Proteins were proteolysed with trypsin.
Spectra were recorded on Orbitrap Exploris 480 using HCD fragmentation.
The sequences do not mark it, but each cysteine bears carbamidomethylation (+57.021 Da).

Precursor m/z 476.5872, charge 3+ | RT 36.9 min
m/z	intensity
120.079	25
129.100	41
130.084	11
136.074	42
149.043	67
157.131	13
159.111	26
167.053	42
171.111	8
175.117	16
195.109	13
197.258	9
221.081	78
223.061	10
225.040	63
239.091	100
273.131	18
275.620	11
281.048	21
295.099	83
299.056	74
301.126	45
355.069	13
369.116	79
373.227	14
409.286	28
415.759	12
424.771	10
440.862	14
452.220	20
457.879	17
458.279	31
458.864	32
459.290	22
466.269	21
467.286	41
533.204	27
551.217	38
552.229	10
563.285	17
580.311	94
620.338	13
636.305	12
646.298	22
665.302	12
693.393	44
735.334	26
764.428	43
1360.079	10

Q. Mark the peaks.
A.
466.269: y3
580.311: y4
693.393: y5
764.428: y6
301.126: b2
551.217: b4
735.334: b6
129.100: y1-H2O
130.084: y1-NH3
563.285: y4-NH3
533.204: b4-H2O
273.131: a2
136.074: imm. Y

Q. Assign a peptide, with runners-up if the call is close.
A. HYYSIAINYRK
Estimated confidence: near certain